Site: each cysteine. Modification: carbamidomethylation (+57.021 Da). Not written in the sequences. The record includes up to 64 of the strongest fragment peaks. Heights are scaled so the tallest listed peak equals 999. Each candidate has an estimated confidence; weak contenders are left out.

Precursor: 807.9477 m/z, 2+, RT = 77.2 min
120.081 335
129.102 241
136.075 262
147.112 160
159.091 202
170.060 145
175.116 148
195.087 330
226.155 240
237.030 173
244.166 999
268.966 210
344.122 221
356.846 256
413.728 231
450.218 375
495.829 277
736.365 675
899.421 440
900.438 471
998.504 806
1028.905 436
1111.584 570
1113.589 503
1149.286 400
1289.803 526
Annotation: 147.112 is y1 +K, 244.166 is y2 +P, 195.087 is b2 +HG, 736.365 is b7, 899.421 is b8 +Y, 450.218 is b8(2+), 998.504 is b9 +V, 1111.584 is b10 +I, 129.102 is y1-H2O, 226.155 is y2-H2O, 120.081 is Imm-F, 136.075 is Imm-Y
Proposed sequence: HGEIDLAYVILFPK - 99%
Modified residues: none
Monoisotopic mass: 1613.8817 Da
Bonds covered: 7 of 13
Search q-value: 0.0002
Taxon: Candida albicans
Residues whose order the peaks leave open: H1-G2, E3-A7, L11-F12

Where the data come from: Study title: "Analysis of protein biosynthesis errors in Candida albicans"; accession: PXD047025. Sample from Candida albicans. Sample conditions: strain: T0; genotype: wild type; material: cells; medium: YPD; time: exponential phase (OD 1.0-1.5). The proteins underwent trypsin digestion. What were the spectra measured on? Q Exactive.